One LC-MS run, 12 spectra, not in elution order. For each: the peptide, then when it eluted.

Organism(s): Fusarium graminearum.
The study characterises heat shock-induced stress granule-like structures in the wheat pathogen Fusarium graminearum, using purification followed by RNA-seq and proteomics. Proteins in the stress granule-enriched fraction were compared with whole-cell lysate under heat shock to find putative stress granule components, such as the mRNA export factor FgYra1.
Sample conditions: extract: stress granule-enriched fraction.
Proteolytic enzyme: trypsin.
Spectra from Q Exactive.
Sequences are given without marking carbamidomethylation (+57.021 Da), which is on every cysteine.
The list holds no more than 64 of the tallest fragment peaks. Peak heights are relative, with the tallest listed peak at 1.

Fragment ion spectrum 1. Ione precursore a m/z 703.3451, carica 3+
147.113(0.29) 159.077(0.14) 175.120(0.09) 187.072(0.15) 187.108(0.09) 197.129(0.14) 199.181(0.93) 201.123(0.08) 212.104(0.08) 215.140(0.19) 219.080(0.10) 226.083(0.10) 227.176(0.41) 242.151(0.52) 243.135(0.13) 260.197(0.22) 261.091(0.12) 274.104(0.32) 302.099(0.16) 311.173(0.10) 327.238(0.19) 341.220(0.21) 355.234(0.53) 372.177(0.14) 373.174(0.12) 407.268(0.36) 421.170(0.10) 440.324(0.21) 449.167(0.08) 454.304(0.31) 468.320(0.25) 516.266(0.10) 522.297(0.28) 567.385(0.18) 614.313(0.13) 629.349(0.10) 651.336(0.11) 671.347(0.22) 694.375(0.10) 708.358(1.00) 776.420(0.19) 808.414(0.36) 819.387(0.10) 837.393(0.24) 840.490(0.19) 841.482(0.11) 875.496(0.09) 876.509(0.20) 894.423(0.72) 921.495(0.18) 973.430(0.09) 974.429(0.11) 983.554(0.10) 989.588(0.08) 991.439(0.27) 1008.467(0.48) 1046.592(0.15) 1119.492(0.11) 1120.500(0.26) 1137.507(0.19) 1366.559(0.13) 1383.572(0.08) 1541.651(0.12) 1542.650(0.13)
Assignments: 147.11 [y1]; 159.08 [internal-SA]; 187.07 [internal-AD]; 187.11 [internal-VS]; 199.18 [a2]; 227.18 [b2]; 242.15 [internal-IAG]; 260.20 [y2]; 261.09 [internal-ME]; 274.10 [internal-SAD]; 302.10 [internal-GED]; 327.24 [a4]; 341.22 [internal-AGIV]; 355.23 [b4]; 373.17 [internal-VSAD]; 407.27 [y3]; 440.32 [a5]; 449.17 [internal-GEDF]; 468.32 [b5]; 522.30 [y4]; 567.39 [b6]; 651.34 [y5]; 708.36 [y6]; 819.39 [y7-H2O]; 837.39 [y7]; 840.49 [b9]; 894.42 [y8]; 991.44 [y9-NH3]; 1008.47 [y9]; 1119.49 [y10-H2O]; 1137.51 [y10]; 1366.56 [y12-NH3]; 1383.57 [y12]; 1541.65 [y14]; 1542.65 [y14 iso1]
Peptide: LIAGIVSADMENGEGEDFLK, probability 99%
Eluted at 55.3 min

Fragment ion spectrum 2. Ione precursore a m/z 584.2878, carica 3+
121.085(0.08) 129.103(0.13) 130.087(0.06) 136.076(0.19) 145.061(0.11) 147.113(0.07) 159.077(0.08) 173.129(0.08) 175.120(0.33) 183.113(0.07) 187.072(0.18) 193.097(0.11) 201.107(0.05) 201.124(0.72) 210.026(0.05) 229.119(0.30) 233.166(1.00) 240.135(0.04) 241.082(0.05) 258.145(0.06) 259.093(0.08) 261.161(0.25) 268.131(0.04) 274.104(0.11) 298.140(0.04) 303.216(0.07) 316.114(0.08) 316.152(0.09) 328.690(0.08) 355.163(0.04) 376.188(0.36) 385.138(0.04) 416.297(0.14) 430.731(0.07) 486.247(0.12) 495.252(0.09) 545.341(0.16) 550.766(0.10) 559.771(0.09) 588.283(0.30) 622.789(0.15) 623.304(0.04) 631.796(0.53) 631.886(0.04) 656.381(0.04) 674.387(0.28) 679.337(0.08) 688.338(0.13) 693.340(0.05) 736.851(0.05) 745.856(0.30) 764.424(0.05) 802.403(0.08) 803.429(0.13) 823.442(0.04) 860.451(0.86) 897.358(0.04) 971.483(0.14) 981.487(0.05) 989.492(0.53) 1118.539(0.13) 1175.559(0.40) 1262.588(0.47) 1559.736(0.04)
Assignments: 145.06 [internal-SG]; 159.08 [internal-GE-CO]; 173.13 [internal-LS-CO]; 175.12 [y1]; 183.11 [internal-LS-H2O]; 187.07 [internal-GE]; 201.12 [internal-LS]; 229.12 [internal-LD]; 233.17 [a2]; 240.14 [internal-LSG-H2O]; 241.08 [internal-EE-H2O]; 258.15 [internal-LSG]; 259.09 [internal-EE]; 261.16 [b2]; 274.10 [internal-SGE]; 298.14 [internal-DLS-H2O]; 303.22 [y2]; 316.11 [internal-GEE]; 316.15 [internal-DLS]; 328.69 [y5-H2O++]; 376.19 [b3]; 416.30 [y3]; 430.73 [y7++]; 486.25 [y8-H2O++]; 495.25 [y8++]; 545.34 [y4]; 550.77 [y9-H2O++]; 559.77 [y9++]; 588.28 [y10++]; 622.79 [y11-H2O++]; 631.80 [y11++]; 656.38 [y5-H2O]; 674.39 [y5]; 679.34 [y12-H2O++]; 688.34 [y12++]; 736.85 [y13-H2O++]; 745.86 [y13++]; 802.40 [y14++]; 803.43 [y6]; 860.45 [y7]; 971.48 [y8-H2O]; 989.49 [y8]; 1118.54 [y9]; 1175.56 [y10]; 1262.59 [y11]
Peptide: FLDLSGEEGEEELKR, probability 99%
Eluted at 39.5 min

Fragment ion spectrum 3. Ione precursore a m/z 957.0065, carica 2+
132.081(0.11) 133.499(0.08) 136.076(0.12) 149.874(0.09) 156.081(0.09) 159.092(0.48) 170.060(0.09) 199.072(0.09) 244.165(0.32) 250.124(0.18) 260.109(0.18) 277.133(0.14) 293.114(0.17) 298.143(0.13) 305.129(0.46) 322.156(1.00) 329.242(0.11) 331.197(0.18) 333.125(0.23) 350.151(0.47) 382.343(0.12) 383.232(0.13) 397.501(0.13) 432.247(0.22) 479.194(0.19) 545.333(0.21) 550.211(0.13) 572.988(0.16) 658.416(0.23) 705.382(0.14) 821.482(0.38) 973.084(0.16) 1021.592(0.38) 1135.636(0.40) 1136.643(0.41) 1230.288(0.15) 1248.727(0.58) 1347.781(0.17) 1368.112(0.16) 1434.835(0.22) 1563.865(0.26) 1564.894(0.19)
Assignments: 136.08 [imm Y]; 159.09 [imm W]; 244.17 [y2]; 293.11 [internal-YE]; 322.16 [a2]; 331.20 [y3]; 350.15 [b2]; 432.25 [y4]; 479.19 [b3]; 545.33 [y5]; 658.42 [y6]; 821.48 [y7]; 1021.59 [y9]; 1135.64 [y10]; 1136.64 [y10 iso1]; 1248.73 [y11]; 1347.78 [y12]; 1434.84 [y13]; 1563.87 [y14]
Peptide: WYESVLNSIYLLTSPK, probability 99%
Eluted at 71.7 min

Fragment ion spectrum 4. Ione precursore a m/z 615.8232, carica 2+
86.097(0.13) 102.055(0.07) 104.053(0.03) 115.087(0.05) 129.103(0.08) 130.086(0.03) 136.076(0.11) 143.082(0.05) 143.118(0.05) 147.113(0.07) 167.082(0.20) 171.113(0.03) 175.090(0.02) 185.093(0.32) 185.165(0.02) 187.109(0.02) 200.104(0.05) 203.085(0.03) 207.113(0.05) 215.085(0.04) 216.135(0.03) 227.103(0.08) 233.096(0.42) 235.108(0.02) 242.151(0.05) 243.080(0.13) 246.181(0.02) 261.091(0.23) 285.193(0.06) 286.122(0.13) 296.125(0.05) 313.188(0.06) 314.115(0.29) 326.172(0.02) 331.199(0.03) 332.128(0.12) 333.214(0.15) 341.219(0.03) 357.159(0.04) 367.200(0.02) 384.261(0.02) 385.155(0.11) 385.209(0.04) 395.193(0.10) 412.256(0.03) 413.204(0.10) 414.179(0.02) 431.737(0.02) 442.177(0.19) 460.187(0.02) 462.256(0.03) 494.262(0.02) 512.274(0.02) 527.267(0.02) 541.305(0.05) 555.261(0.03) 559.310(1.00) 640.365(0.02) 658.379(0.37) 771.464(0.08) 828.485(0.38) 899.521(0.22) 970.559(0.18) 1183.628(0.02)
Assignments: 86.10 [imm L/I]; 102.06 [a1]; 104.05 [imm M]; 115.09 [internal-AA-CO]; 129.10 [y1-H2O]; 130.09 [y1-NH3]; 143.08 [internal-AA]; 143.12 [internal-GI-CO]; 147.11 [y1]; 171.11 [internal-GI]; 175.09 [internal-MA-CO]; 187.11 [internal-SV]; 200.10 [internal-AAG]; 203.09 [internal-MA]; 227.10 [internal-PE]; 233.10 [a2]; 242.15 [internal-AGI]; 243.08 [b2-H2O]; 246.18 [y2]; 261.09 [b2]; 313.19 [internal-AAGI]; 314.12 [b3-H2O]; 326.17 [internal-VPE]; 332.13 [b3]; 333.21 [y3]; 341.22 [internal-AGIV]; 385.16 [b4-H2O]; 413.20 [internal-VPES]; 442.18 [b5-H2O]; 460.19 [b5]; 462.26 [y4]; 541.31 [y5-H2O]; 555.26 [b6-H2O]; 559.31 [y5]; 640.37 [y6-H2O]; 658.38 [y6]; 771.46 [y7]; 828.49 [y8]; 899.52 [y9]; 970.56 [y10]
Peptide: EMAAGIVPESVK, probability 99%
Eluted at 36.3 min

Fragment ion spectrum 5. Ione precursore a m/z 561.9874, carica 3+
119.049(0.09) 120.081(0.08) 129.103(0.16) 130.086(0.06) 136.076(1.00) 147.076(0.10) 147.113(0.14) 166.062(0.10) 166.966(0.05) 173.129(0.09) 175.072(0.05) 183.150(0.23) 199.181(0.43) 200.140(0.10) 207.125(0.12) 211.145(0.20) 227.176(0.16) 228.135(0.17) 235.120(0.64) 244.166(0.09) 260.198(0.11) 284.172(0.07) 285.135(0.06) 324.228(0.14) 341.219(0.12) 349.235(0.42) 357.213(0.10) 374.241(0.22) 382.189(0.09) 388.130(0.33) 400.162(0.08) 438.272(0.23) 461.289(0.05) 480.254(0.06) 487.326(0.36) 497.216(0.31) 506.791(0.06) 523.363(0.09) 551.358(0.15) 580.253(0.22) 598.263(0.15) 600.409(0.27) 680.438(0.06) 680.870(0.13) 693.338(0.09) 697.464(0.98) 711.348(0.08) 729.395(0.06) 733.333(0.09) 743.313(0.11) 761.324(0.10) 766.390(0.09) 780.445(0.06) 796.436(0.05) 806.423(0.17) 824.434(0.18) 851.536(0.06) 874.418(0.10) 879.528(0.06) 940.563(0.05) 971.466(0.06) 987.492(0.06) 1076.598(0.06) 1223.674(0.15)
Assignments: 120.08 [imm F]; 129.10 [y1-H2O]; 130.09 [y1-NH3]; 136.08 [imm Y]; 147.11 [y1]; 183.15 [internal-LP-CO]; 199.18 [a2]; 200.14 [internal-LN-CO]; 207.13 [internal-PH-CO]; 211.15 [internal-LP]; 227.18 [b2]; 228.14 [internal-LN]; 235.12 [internal-PH]; 244.17 [y4++]; 260.20 [y2]; 285.14 [internal-HF]; 324.23 [b3]; 341.22 [internal-LLN]; 349.24 [y6++]; 357.21 [y3-NH3]; 374.24 [y3]; 382.19 [internal-PHF]; 400.16 [internal-HFD]; 438.27 [internal-PLLN]; 461.29 [b4]; 487.33 [y4]; 497.22 [internal-PHFD]; 551.36 [internal-PLLNL]; 598.26 [internal-PHFDT]; 600.41 [y5]; 680.44 [y6-NH3]; 680.87 [y11++]; 697.46 [y6]; 729.40 [y12++]; 761.32 [internal-PHFDTY]; 796.44 [a7]; 806.42 [b7-H2O]; 824.43 [b7]; 987.49 [b8]; 1076.60 [y9]; 1223.67 [y10]
Peptide: ILPHFDTYPLLNLK, probability 99%
Eluted at 57.9 min

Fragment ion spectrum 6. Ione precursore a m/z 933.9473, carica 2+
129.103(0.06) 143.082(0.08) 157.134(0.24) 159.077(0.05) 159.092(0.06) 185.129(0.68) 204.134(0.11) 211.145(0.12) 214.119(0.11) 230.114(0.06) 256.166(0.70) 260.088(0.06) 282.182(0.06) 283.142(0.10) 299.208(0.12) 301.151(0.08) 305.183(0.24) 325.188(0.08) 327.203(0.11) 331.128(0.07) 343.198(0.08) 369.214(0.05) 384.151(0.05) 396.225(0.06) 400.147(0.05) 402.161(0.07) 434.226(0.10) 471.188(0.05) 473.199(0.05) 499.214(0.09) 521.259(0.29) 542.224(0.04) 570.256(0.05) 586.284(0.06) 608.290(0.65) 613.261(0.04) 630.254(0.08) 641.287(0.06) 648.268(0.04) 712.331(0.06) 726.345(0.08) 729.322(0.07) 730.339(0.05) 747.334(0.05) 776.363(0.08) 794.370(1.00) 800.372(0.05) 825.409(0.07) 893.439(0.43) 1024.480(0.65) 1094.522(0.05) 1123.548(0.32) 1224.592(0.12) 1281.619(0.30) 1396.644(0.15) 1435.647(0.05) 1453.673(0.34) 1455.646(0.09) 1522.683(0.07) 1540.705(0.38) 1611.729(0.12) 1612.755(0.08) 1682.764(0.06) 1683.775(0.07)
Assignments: 129.10 [y1-H2O]; 143.08 [internal-AA]; 157.13 [a2]; 159.08 [internal-AS]; 159.09 [imm W]; 185.13 [b2]; 204.13 [y2]; 214.12 [internal-AAA]; 230.11 [internal-AAS]; 256.17 [b3]; 260.09 [internal-SGD]; 299.21 [a4]; 301.15 [internal-AAAS]; 305.18 [y3]; 327.20 [b4]; 331.13 [internal-ASGD]; 396.23 [b5-H2O]; 434.23 [y4]; 521.26 [y5]; 586.28 [b7]; 608.29 [y6]; 726.35 [b9-H2O]; 776.36 [y7-H2O]; 794.37 [y7]; 825.41 [b10-H2O]; 893.44 [y8]; 1024.48 [y9]; 1123.55 [y10]; 1224.59 [y11]; 1281.62 [y12]; 1396.64 [y13]; 1435.65 [y14-H2O]; 1453.67 [y14]; 1522.68 [y15-H2O]; 1540.71 [y15]; 1611.73 [y16]; 1682.76 [y17]; 1683.78 [y17 iso1]
Peptide: IAAASGDGTVMVWSSETGK, probability 99%
Eluted at 41.4 min

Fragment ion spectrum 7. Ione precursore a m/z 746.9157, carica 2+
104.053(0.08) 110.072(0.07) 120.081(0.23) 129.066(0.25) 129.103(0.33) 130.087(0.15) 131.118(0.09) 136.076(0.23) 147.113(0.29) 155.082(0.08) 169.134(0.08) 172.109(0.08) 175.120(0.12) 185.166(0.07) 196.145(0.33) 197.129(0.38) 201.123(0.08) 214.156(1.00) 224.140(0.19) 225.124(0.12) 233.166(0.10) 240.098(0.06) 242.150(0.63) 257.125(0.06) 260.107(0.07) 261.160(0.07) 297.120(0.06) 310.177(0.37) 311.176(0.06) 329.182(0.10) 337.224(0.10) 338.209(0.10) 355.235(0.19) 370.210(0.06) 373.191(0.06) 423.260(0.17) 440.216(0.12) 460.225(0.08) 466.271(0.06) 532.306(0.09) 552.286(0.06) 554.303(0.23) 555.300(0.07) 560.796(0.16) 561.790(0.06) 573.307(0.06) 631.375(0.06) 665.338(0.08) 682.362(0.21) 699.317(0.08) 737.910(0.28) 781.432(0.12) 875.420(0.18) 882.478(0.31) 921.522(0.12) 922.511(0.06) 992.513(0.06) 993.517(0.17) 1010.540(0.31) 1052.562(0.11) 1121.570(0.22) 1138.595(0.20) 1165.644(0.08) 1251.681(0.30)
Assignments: 104.05 [imm M]; 129.10 [y1-H2O]; 130.09 [y1-NH3]; 136.08 [imm Y]; 147.11 [y1]; 201.12 [internal-TV]; 214.16 [a2]; 224.14 [b2-H2O]; 225.12 [b2-NH3]; 242.15 [b2]; 257.13 [internal-QQ]; 260.11 [internal-QM]; 310.18 [y2]; 329.18 [internal-QTV]; 337.22 [b3-H2O]; 338.21 [b3-NH3]; 355.24 [b3]; 370.21 [internal-LQQ]; 373.19 [internal-QML]; 423.26 [y3]; 460.23 [internal-TVQM]; 466.27 [b4-NH3]; 554.30 [y4]; 560.80 [y9-H2O++]; 665.34 [y5-NH3]; 682.36 [y5]; 737.91 [prec-H2O++]; 781.43 [y6]; 882.48 [y7]; 921.52 [b8-H2O]; 922.51 [b8-NH3]; 993.52 [y8-NH3]; 1010.54 [y8]; 1052.56 [b9-H2O]; 1121.57 [y9-NH3]; 1138.60 [y9]; 1165.64 [b10-H2O]; 1251.68 [y10]
Peptide: QILQQTVQMLYK, probability 99%
Eluted at 51.8 min

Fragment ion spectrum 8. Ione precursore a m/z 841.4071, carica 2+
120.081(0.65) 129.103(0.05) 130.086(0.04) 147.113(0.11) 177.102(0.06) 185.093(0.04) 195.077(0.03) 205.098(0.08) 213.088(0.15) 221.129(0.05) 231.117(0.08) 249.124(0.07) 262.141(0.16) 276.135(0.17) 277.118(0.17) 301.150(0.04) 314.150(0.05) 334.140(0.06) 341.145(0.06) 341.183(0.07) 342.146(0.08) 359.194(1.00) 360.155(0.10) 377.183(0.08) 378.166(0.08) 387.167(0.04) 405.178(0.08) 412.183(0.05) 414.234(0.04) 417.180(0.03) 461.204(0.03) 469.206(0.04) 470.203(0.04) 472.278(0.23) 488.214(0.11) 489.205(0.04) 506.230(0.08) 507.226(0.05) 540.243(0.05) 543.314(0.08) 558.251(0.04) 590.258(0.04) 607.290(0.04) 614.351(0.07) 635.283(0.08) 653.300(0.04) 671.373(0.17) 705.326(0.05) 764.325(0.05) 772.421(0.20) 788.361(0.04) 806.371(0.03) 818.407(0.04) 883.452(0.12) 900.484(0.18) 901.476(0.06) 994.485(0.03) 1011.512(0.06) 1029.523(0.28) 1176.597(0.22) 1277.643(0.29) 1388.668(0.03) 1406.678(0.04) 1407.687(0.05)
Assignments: 120.08 [imm F]; 129.10 [y1-H2O]; 130.09 [y1-NH3]; 147.11 [y1]; 177.10 [internal-GF-CO]; 185.09 [internal-PD-CO]; 205.10 [internal-GF]; 213.09 [internal-PD]; 221.13 [internal-TF-CO]; 249.12 [internal-TF]; 262.14 [y2]; 276.14 [b3]; 277.12 [internal-FE]; 301.15 [internal-TGAA]; 334.14 [internal-GFE]; 341.18 [y3-H2O]; 359.19 [y3]; 360.16 [internal-FET-H2O]; 377.18 [a4]; 378.17 [internal-FET]; 387.17 [b4-H2O]; 405.18 [b4]; 472.28 [y4]; 488.21 [b5-H2O]; 506.23 [b5]; 543.31 [y5]; 614.35 [y6]; 635.28 [b6-H2O]; 653.30 [b6]; 671.37 [y7]; 764.33 [b7-H2O]; 772.42 [y8]; 883.45 [y9-NH3]; 900.48 [y9]; 1011.51 [y10-H2O]; 1029.52 [y10]; 1176.60 [y11]; 1277.64 [y12]; 1388.67 [y13-H2O]; 1406.68 [y13]; 1407.69 [y13 iso1]
Peptide: AGFETFEQTGAALPDK, probability 99%
Eluted at 43.2 min

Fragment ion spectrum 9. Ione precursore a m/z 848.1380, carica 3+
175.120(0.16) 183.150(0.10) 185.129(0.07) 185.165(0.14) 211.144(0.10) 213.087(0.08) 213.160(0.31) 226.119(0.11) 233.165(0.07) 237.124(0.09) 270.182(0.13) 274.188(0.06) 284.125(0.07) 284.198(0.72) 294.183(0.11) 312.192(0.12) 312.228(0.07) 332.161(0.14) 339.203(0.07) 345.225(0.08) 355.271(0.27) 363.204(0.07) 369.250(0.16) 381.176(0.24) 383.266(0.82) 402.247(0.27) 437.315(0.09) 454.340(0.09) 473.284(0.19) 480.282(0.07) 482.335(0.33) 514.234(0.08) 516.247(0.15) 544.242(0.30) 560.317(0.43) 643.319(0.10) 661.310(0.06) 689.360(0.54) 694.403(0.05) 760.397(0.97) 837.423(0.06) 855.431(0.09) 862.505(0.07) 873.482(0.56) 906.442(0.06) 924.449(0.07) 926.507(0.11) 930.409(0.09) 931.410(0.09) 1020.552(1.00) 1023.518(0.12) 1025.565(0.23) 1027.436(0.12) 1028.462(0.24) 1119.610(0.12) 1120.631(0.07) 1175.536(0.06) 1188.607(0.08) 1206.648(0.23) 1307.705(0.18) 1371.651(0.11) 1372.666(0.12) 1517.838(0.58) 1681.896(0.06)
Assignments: 175.12 [y1]; 183.15 [internal-PL-CO]; 185.13 [internal-LA]; 185.17 [a2]; 211.14 [internal-PL]; 213.09 [internal-PD]; 213.16 [b2]; 270.18 [internal-AVV]; 274.19 [y2]; 284.13 [internal-DPA]; 284.20 [b3]; 294.18 [internal-PLT-H2O]; 312.19 [internal-PLT]; 332.16 [internal-PAY]; 345.23 [y3]; 355.27 [a4]; 381.18 [internal-PDPA]; 383.27 [b4]; 402.25 [y4]; 454.34 [a5]; 473.28 [y5]; 482.34 [b5]; 544.24 [internal-PDPAY]; 560.32 [y6]; 689.36 [y7]; 760.40 [y8]; 862.51 [b9]; 873.48 [y9]; 1020.55 [y10]; 1025.57 [b10]; 1119.61 [y11]; 1206.65 [y12]; 1307.71 [y13]; 1517.84 [y15]
Peptide: VLAVVPDPAYPLTSVFIAESAGAVR, probability 99%
Eluted at 72.6 min

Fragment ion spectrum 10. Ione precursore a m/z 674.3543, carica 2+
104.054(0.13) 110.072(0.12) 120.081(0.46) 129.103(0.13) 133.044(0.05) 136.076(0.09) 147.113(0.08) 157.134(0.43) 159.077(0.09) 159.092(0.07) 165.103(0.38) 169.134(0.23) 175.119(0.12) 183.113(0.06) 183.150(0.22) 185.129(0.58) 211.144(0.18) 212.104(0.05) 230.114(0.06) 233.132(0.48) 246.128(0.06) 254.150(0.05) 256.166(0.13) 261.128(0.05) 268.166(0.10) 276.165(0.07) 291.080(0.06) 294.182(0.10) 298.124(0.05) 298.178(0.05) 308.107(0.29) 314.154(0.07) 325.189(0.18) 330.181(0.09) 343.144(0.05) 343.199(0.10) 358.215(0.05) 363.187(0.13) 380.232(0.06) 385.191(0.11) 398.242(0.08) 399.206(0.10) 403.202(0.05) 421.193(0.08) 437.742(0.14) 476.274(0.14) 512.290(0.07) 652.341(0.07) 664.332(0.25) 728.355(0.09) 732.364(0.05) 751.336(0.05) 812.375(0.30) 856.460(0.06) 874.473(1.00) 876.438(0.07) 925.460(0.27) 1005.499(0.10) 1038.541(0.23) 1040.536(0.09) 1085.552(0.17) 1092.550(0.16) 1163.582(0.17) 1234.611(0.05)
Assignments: 104.05 [imm M]; 129.10 [y1-H2O]; 147.11 [y1]; 157.13 [a2]; 185.13 [b2]; 212.10 [internal-AAS-H2O]; 230.11 [internal-AAS]; 256.17 [b3]; 268.17 [internal-PIG]; 325.19 [b4-H2O]; 343.20 [b4]; 363.19 [y3]; 399.21 [internal-MPIG]; 437.74 [y8++]; 476.27 [y4]; 512.29 [internal-PIGMI]; 664.33 [y6]; 856.46 [y8-H2O]; 874.47 [y8]; 1005.50 [y9]; 1092.55 [y10]; 1163.58 [y11]; 1234.61 [y12]
Peptide: LAASMPIGMISEK, probability 99%
Looks chimeric with: FCLICNYVTR, 2+, precursor 673.32. Ions: 175.12 [y1]; 276.17 [y2]; 308.11 [b2]; 421.19 [b3]; 652.34 [y5]; 812.38 [y6]; 925.46 [y7]; 1038.54 [y8]
Eluted at 46.8 min

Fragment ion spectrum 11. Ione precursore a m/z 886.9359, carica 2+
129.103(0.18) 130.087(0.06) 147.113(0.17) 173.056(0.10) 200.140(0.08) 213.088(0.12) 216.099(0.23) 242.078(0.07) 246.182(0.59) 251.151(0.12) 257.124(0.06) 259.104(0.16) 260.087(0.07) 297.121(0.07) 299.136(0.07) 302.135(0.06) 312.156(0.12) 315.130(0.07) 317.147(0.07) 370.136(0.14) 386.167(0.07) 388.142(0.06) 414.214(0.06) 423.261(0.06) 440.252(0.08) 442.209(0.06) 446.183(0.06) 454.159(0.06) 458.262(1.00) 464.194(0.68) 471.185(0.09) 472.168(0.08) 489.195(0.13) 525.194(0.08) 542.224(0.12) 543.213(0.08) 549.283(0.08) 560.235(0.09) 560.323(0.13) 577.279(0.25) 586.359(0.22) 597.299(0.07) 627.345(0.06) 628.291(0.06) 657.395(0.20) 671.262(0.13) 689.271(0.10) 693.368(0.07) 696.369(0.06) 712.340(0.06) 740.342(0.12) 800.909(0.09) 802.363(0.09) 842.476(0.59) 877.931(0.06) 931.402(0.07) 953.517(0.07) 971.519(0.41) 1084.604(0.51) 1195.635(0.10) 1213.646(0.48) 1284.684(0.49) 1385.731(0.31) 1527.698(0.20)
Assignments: 129.10 [y1-H2O]; 130.09 [y1-NH3]; 147.11 [y1]; 173.06 [b2]; 200.14 [internal-AK]; 213.09 [internal-PD]; 216.10 [internal-SQ]; 242.08 [b3-H2O]; 246.18 [y2]; 257.12 [internal-GQA]; 260.09 [b3]; 297.12 [internal-EGQ-H2O]; 299.14 [internal-SQT-H2O]; 302.14 [internal-TAE]; 312.16 [internal-PDV]; 315.13 [internal-EGQ]; 317.15 [internal-SQT]; 370.14 [b4-H2O]; 386.17 [internal-EGQA]; 440.25 [y4-H2O]; 458.26 [y4]; 471.19 [b5-H2O]; 472.17 [b5-NH3]; 489.20 [b5]; 542.22 [b6-H2O]; 560.24 [b6]; 586.36 [y5]; 657.40 [y6]; 671.26 [b7-H2O]; 689.27 [b7]; 693.37 [y13++]; 800.91 [y15++]; 802.36 [b8]; 842.48 [y8]; 877.93 [prec-H2O++]; 931.40 [b9]; 953.52 [y9-H2O]; 971.52 [y9]; 1084.60 [y10]; 1195.64 [y11-H2O]; 1213.65 [y11]; 1284.68 [y12]; 1385.73 [y13]; 1527.70 [b15]
Peptide: GDSQTAELEGQAKPDVK, probability 99%
Eluted at 23.1 min

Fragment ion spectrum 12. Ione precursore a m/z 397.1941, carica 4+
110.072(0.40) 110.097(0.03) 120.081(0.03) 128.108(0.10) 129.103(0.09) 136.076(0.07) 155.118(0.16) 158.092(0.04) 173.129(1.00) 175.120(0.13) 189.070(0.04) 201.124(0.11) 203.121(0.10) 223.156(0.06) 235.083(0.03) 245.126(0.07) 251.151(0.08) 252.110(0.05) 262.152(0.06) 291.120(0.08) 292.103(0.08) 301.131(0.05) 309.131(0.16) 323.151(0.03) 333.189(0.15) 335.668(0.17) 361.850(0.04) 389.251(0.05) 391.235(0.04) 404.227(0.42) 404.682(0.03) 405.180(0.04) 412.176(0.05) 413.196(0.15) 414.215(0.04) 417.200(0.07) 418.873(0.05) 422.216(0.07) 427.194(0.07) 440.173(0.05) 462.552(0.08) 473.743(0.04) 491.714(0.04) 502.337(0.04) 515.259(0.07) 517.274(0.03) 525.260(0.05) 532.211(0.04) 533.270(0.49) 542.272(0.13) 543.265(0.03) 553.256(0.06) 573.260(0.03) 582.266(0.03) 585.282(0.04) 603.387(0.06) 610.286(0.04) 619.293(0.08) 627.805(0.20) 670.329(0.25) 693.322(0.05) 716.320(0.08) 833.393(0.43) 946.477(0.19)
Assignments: 110.07 [imm H]; 136.08 [imm Y]; 158.09 [y1-NH3]; 173.13 [a2]; 175.12 [y1]; 189.07 [internal-MG]; 201.12 [b2]; 223.16 [internal-HL-CO]; 245.13 [y2-NH3]; 251.15 [internal-HL]; 252.11 [internal-NH]; 262.15 [y2]; 301.13 [internal-YH]; 309.13 [internal-GNH]; 333.19 [y3]; 335.67 [y6++]; 361.85 [y9+++]; 404.23 [y4]; 414.22 [internal-HLY]; 417.20 [y7++]; 418.87 [y11+++]; 422.22 [internal-GNHL]; 440.17 [internal-MGNH]; 462.55 [y12+++]; 473.74 [y8++]; 515.26 [y5-H2O]; 533.27 [y5]; 542.27 [y9++]; 619.29 [y11-NH3++]; 627.81 [y11++]; 670.33 [y6]; 693.32 [y12++]; 833.39 [y7]; 946.48 [y8]
Peptide: TVMGNHLYHEAASR, probability 99%
Eluted at 21.3 min